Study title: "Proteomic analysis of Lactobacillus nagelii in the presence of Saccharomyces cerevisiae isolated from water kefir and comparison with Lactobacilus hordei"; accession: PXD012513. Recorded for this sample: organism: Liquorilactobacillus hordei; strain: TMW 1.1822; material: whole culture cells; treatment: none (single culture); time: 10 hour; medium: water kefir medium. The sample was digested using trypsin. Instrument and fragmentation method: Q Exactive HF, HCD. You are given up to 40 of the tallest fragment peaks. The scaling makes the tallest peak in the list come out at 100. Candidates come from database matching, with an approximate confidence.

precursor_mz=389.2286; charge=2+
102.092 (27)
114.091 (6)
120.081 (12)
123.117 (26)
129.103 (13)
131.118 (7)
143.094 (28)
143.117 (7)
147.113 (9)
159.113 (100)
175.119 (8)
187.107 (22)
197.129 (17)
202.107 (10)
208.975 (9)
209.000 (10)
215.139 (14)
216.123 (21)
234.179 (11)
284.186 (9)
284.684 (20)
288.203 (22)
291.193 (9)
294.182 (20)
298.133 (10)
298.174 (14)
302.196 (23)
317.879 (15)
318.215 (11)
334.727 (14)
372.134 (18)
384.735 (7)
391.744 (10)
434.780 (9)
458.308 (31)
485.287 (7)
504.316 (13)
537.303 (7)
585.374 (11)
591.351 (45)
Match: SVSPLFK (0.95)
Intensity explained: 36%; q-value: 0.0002; Observed mass: 776.443 Da
Peak identities: F immonium = 120.081 | y1-H2O = 129.103 | y1 = 147.113 | a2 = 159.113 | b2 = 187.107 | y2 = 294.182 | int(SPL) = 298.174 | y4 = 504.316 | y5 = 591.351